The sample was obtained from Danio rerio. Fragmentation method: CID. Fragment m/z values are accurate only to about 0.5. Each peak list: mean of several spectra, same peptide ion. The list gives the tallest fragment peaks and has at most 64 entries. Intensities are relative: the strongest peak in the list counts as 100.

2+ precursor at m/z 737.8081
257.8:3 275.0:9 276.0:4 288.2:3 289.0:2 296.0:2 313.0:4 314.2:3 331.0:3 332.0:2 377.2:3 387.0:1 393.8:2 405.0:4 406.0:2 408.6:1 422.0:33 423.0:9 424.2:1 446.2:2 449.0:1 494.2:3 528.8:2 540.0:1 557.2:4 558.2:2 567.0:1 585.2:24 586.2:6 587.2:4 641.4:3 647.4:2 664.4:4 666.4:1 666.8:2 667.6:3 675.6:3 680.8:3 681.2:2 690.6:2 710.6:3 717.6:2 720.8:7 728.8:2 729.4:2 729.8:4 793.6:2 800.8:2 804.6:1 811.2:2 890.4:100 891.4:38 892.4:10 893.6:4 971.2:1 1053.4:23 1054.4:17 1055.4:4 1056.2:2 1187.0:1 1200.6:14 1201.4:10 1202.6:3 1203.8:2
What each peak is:
- b2+, 275.0
- y2+, 288.2
- b3-NH3+, 405.0
- b3-NH3+ iso1, 406.0
- b3+, 422.0
- b3+ iso1, 423.0
- a4+, 557.2
- b4+, 585.2
- b4+ iso1, 586.2
- y5-NH3+, 647.4
- y10++, 680.8
- b6+, 811.2
- y7+, 890.4
- y7+ iso1, 891.4
- y8+, 1053.4
- y8+ iso1, 1054.4
- y9+, 1200.6
- y9+ iso1, 1201.4
Candidate: NC(cam)FYPEC(cam)SELR (0.99)
Modified residues: carbamidomethylation on C2 and carbamidomethylation on C7
Chemical formula: C62H91N17O21S2
Calculated monoisotopic mass: 1473.6017 Da
Intensity explained: 72%